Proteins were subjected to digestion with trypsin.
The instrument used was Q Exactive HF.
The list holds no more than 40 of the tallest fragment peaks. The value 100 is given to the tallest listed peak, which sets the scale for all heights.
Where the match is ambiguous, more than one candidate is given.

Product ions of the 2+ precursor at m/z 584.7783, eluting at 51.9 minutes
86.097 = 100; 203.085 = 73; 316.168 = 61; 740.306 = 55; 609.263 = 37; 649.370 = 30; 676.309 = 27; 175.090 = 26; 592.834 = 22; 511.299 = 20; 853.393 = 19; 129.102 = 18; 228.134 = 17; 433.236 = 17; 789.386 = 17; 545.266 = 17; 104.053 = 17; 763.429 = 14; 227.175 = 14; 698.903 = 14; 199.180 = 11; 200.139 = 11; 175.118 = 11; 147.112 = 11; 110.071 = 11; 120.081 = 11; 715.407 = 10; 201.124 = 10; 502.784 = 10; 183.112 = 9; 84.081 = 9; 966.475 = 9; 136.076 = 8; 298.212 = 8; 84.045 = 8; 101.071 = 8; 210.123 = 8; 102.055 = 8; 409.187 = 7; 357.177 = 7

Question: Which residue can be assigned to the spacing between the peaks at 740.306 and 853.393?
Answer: They sit 113.087 apart, and that matches leucine or isoleucine (L/I) (residue mass 113.084).

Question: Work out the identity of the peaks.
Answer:
- 175.12: y1
- 409.19: y3
- 609.26: y5
- 740.31: y6
- 853.39: y7
- 966.48: y8
- 203.09: b2
- 316.17: b3
- 545.27: y5-CH4SO
- 676.31: y6-CH4SO
- 789.39: y7-CH4SO
- 175.09: a2
- 199.18: LL-CO internal
- 227.18: LL internal
- 298.21: ALL internal
- 84.05: imm(E-H2O)
- 86.10: imm(L/I)
- 102.06: imm(E)
- 104.05: imm(M)

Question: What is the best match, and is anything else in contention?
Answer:
* MALLMAEM[Oxidation]SR, very strong, 99%

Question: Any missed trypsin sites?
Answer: None present.

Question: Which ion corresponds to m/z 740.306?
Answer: That's y6 at m/z 740.306, in other words the last 6 residues (MAEMSR), charge 1+.

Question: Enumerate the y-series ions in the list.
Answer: y1, y3, y5, y6, y7 and y8.